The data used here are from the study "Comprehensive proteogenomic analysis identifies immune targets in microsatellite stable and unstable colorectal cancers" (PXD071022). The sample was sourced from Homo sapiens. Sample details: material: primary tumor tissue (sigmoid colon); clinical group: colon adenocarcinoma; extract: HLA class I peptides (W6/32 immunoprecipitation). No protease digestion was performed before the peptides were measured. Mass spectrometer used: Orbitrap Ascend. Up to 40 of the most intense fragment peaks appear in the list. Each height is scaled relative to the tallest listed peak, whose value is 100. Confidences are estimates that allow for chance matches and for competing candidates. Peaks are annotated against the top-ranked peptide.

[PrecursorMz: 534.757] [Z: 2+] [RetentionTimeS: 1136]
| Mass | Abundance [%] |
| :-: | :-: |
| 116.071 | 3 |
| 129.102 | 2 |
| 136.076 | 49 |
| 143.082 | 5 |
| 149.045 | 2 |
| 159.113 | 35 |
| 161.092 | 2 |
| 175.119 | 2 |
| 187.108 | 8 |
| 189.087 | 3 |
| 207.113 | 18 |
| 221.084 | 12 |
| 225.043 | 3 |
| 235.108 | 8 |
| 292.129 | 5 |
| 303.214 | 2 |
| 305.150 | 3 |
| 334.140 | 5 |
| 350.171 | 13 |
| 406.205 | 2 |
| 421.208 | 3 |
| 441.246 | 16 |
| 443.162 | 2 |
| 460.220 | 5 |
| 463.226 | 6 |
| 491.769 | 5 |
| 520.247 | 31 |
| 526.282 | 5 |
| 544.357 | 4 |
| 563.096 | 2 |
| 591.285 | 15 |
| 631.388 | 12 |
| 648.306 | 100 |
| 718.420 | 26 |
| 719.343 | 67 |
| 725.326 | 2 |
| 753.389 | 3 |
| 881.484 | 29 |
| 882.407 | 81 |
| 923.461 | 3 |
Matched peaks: 648.306 y8 | 882.407 y10 | 719.343 y9 | 136.076 Y immonium | 159.113 a2 | 520.247 y6 | 207.113 YA-CO internal | 591.285 y7 | 350.171 b3 | 235.108 YA internal | 187.108 b2 | 463.226 y5 | 292.129 YAG internal | 460.220 b5-H2O | 421.208 b4 | 406.205 y4 | 175.119 y1
Top hit: SVYAGAGGSGSR
Estimated confidence: almost certain, 99%
Elemental formula: C43H69N15O17; Monoisotopic mass: 1067.4996 Da; Intensity explained: 75%; Protein match: Keratin, type I cytoskeletal 18 (KRT18, P05783); Protein positions: 34-45; Species: Homo sapiens; Precursor neutral mass: 1067.499 Da; Order not fixed by the main ion series: S1-V2, S9-S11